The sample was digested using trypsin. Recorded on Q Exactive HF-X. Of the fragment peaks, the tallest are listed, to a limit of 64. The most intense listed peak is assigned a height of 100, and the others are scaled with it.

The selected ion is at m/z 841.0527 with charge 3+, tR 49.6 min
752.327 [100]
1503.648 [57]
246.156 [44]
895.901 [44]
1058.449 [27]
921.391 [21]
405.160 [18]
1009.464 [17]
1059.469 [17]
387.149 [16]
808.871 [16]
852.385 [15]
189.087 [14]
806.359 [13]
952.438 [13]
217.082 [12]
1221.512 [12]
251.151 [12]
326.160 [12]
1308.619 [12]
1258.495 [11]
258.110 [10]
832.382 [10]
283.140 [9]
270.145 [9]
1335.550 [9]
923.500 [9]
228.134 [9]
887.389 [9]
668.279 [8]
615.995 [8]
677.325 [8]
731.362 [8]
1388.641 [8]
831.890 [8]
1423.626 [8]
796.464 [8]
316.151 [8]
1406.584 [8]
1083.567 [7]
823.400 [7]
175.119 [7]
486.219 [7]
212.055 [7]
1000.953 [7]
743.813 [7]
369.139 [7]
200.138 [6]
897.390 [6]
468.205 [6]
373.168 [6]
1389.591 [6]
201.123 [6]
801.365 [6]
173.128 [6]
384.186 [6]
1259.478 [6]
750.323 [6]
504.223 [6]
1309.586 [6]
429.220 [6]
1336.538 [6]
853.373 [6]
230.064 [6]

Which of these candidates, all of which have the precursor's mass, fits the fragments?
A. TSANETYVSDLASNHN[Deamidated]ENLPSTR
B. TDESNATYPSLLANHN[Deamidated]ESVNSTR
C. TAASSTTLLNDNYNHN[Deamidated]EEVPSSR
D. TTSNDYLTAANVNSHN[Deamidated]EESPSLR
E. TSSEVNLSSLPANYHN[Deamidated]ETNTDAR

The answer is TSSEVNLSSLPANYHN[Deamidated]ETNTDAR, option E. The matched b and y ions number 3 for A, 2 for B, 1 for C, 2 for D and 20 for E.

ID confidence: near certain
Fragment assignments:
752.327 → y13++
1503.648 → y13+
246.156 → y2+
895.901 → y16++
1058.449 → y9+
921.391 → y8+
405.160 → b4+
1009.464 → y18++
387.149 → b4-H2O+
808.871 → y14++
852.385 → y15++
189.087 → b2+
806.359 → y7+
952.438 → y17++
217.082 → internal SE
1221.512 → y10+
258.110 → b3-H2O+
283.140 → internal PAN
1335.550 → y11+
228.134 → internal NL
887.389 → y16-NH3++
668.279 → y11++
677.325 → y6+
731.362 → b7+
316.151 → internal SEV
1406.584 → y12+
175.119 → y1+
486.219 → b5-H2O+
1000.953 → y18-NH3++
743.813 → y13-NH3++
200.138 → internal NL-CO
201.123 → internal LS
801.365 → b8-NH3+
173.128 → internal LS-CO